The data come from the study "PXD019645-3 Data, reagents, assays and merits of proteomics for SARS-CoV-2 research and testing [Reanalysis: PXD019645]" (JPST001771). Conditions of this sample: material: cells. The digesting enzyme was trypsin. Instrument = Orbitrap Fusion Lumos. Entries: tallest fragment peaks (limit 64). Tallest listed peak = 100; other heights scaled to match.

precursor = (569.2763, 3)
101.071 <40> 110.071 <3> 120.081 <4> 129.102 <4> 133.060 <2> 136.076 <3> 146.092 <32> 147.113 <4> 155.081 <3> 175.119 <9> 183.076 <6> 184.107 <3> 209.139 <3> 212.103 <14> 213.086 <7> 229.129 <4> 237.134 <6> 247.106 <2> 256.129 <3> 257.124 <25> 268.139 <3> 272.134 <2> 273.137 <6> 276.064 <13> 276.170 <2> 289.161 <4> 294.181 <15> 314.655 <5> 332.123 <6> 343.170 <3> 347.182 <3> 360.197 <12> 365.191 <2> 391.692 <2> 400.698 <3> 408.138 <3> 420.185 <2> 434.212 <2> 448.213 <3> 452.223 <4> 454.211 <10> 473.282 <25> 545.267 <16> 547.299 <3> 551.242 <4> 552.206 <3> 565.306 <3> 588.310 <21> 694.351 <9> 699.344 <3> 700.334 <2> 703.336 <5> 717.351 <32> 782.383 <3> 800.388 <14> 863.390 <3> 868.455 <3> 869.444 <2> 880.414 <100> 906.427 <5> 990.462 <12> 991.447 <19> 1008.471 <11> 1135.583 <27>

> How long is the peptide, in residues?
16 residues.

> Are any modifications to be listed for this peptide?
No, there is none to report.

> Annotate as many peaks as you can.
ion	m/z
y1 +R	175.119
y4 +GSE	448.213
y5 +P	545.267
y5++	273.137
y7 +GT	703.336
y8 +P	800.388
y8++	400.698
b2 +HV	237.134
b3 +Q	365.191
b4 +S	452.223
b5 +L	565.306
b6 +E	694.351
b8 +PD	906.427
y6-H2O++	314.655
y7-H2O++	343.170
y8-H2O	782.383
y8-H2O++	391.692
b3-H2O	347.182
b4-H2O	434.212
b5-H2O	547.299
a2	209.139
Q immonium	101.071
H immonium	110.071

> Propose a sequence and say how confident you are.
{"HVQSLEPDPGTPGSER": "99%"}

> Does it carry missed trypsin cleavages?
None.

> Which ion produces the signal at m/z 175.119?
m/z 175.119, ion y1, the last residue (R), charge 1+.

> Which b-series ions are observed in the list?
b2, b3, b4, b5, b6 and b8.

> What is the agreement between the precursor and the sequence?
Error in ppm: +0.2 (calculated m/z 569.2762).